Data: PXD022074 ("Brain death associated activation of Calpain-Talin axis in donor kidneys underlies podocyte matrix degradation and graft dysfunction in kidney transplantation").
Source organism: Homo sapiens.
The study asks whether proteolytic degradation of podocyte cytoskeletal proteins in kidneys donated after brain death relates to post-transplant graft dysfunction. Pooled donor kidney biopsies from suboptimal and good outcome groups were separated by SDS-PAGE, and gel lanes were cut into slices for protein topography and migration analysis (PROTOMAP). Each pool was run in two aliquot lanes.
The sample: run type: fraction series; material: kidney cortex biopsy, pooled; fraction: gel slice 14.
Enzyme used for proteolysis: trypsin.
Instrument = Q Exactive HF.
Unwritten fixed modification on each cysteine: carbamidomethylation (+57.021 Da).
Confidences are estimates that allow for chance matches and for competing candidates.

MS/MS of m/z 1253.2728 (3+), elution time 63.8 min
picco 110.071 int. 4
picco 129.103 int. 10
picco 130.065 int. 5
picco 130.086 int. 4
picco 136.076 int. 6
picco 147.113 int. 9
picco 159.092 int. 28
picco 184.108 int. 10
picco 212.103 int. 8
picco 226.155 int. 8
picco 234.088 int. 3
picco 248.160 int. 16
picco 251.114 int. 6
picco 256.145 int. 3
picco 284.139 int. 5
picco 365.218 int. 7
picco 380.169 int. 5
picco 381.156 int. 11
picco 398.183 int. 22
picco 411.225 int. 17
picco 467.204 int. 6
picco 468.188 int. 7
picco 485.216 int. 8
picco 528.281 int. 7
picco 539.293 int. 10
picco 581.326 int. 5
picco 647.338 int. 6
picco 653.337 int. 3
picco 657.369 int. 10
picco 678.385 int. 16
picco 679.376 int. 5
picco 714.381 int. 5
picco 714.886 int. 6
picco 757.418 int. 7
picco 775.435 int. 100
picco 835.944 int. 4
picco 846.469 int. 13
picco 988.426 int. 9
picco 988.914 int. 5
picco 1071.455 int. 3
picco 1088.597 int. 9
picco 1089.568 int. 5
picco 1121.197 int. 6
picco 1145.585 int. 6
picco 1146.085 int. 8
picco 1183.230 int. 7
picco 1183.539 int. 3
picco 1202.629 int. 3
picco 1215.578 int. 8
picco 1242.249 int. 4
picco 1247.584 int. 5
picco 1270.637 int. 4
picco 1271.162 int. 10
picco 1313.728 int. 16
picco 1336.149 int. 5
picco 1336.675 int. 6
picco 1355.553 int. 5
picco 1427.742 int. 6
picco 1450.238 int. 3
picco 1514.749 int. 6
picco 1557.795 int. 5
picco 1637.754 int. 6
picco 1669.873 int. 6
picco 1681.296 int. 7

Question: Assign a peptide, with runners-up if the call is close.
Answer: NPWSMDENLMHISYEAGILENPKNQAPPGLYTK [0.99]

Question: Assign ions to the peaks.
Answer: imm H 110.071 | y1-H2O 129.103 | y1-NH3 130.086 | imm Y 136.076 | y1 147.113 | imm W 159.092 | a2 184.108 | b2 212.103 | internal PK 226.155 | y2 248.160 | internal PW-CO 256.145 | internal PW 284.139 | internal PPGL 365.218 | b3-H2O 380.169 | b3-NH3 381.156 | b3 398.183 | y3 411.225 | b4-H2O 467.204 | b4-NH3 468.188 | b4 485.216 | internal PPGLY 528.281 | internal PKNQA 539.293 | y5 581.326 | y12^2+ 657.369 | y6 678.385 | y13^2+ 714.381 | y13^2+ isotope 714.886 | y7-H2O 757.418 | y7 775.435 | y8 846.469 | b17^2+ 988.426 | y21^2+ 1145.585 | y21^2+ isotope 1146.085 | precursor-NH3^3+ 1247.584 | y23^2+ 1270.637 | y12 1313.728 | b11 1355.553 | y13 1427.742 | y15 1669.873